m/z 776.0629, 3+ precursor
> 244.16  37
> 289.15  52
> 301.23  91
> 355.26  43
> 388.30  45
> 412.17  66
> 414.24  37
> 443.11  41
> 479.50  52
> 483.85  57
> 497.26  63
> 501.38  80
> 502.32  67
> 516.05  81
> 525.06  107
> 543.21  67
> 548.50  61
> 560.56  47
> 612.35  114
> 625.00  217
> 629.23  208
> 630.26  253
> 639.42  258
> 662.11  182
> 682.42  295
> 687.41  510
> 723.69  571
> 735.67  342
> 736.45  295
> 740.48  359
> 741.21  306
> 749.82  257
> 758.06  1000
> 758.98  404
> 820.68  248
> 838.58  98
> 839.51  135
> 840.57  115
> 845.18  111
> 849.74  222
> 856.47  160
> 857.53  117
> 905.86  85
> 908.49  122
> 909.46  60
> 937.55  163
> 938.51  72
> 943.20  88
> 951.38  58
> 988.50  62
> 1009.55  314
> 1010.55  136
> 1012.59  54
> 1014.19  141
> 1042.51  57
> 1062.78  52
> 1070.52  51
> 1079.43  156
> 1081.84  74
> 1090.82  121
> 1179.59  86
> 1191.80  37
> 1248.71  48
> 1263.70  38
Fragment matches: 630.26 y5, 687.41 y6 +G, 735.67 y13²⁺, 849.74 y15²⁺ +NI, 905.86 y16²⁺ +I, 516.05 b5, 629.23 b6 +I, 856.47 b8 +NI, 1070.52 b10 +N(deam)V, 820.68 b15²⁺, 1090.82 b20²⁺, 612.35 y5-H2O or b6-NH3
Possible peptides: {"SLNSNININ(deam)VNNNNIGQQQVK": 0.40, "SLNSNININVNNN(deam)NIGQQQVK": 0.10, "SLNSNININVNN(deam)NNIGQQQVK": 0.10, "SLNSNININVNNNN(deam)IGQQQVK": 0.10, "something else": 0.30}

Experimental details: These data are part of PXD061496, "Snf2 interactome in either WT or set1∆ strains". Organism: Saccharomyces cerevisiae. Sample details: material: Snf2-GFP affinity purification; extract: GFP nanobody pull-down, in-gel trypsin digest. Proteins were digested with trypsin. Analysis was carried out on Orbitrap Fusion. MS2 resolution: low (0.5 m/z tolerance).